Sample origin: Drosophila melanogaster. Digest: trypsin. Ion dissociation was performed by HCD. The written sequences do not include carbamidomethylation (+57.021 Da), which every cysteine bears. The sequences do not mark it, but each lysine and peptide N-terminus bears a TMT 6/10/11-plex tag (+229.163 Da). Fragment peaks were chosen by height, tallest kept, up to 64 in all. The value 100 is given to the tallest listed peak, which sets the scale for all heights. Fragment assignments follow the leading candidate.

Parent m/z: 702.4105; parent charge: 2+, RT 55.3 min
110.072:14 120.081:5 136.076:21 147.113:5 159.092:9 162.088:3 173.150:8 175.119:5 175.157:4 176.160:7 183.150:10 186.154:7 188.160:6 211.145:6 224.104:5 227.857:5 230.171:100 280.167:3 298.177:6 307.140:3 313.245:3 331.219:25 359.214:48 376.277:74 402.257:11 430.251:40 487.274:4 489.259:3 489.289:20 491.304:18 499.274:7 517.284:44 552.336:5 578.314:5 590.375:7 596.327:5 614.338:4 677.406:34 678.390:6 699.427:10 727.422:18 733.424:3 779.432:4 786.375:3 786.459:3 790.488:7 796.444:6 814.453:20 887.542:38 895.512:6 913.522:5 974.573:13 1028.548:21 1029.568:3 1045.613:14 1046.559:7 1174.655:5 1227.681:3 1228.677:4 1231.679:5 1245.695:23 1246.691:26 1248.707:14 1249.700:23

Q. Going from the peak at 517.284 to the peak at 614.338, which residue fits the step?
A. The residue mass of proline (P) is 97.053, which matches the gap of 97.054.

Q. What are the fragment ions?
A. 376.28 y1 +K, 491.30 y2 +D, 590.38 y3 +V, 677.41 y4 +S, 790.49 y5 +I, 887.54 y6 +P, 974.57 y7 +S, 1045.61 y8 +A, 359.21 b1 +E, 430.25 b2 +A, 517.28 b3 +S, 614.34 b4 +P, 727.42 b5 +I, 814.45 b6 +S, 913.52 b7 +V, 1028.55 b8 +D, 499.27 b3-H2O, 596.33 b4-H2O, 796.44 b6-H2O, 895.51 b7-H2O, 331.22 a1, 402.26 a2, 489.29 a3, 699.43 a5, 786.46 a6, 183.15 internal-PI-CO, 211.15 internal-PI, 280.17 internal-SPI-H2O, 298.18 internal-SPI, 230.17 tag ion

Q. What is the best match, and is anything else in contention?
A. EASPISVDK, 0.99

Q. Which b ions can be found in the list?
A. b1, b2, b3, b4, b5, b6, b7 and b8.

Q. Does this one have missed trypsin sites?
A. No, none.